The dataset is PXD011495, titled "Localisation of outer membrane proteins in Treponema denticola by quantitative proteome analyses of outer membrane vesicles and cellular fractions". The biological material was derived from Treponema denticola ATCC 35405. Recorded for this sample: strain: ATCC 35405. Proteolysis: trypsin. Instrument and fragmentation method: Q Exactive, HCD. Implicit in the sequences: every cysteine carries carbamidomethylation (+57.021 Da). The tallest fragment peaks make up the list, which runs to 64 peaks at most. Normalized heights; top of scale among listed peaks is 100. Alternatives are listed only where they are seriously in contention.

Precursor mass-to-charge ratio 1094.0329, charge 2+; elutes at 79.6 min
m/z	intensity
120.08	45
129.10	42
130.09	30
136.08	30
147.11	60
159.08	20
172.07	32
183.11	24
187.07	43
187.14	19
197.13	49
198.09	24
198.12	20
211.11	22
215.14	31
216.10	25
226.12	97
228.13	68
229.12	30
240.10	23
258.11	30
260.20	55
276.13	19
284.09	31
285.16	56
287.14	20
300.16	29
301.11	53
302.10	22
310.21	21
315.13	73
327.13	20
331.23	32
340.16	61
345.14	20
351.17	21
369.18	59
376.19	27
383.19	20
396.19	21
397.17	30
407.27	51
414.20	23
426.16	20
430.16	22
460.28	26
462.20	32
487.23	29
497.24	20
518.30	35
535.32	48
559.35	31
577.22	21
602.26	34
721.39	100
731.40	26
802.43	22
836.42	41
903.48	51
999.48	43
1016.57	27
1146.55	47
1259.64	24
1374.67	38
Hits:
#1 LNGEQSAIDIFYDGEQFLK | 99%
PTMs: none
Intensity explained: 56%
Bond coverage: 13 of 18
Protein: pyridoxal kinase (thiD, Q73PV3)
Species: Treponema denticola
Residues the ladder does not order: L1-N2, Q5-I8, G14-E15
Explained peaks: {"imm(F)": 120.08, "y(1)-H2O": 129.10, "y(1)-NH3": 130.09, "imm(Y)": 136.08, "y(1)": 147.11, "b(2)-NH3": 211.11, "b(2)": 228.13, "y(2)": 260.20, "internal-DGE-H2O": 284.09, "b(3)": 285.16, "internal-QSA": 287.14, "internal-AID": 300.16, "internal-NGE": 301.11, "internal-DGE": 302.10, "internal-GEQ": 315.13, "internal-EQS-H2O": 327.13, "internal-EQS": 345.14, "internal-DIF": 376.19, "b(4)-H2O": 396.19, "b(4)-NH3": 397.17, "y(3)": 407.27, "b(4)": 414.20, "internal-DGEQ": 430.16, "internal-GEQF": 462.20, "y(4)-NH3": 518.30, "y(4)": 535.32, "y(6)": 721.39, "y(7)": 836.42, "y(8)": 999.48, "y(9)": 1146.55, "y(10)": 1259.64, "y(11)": 1374.67}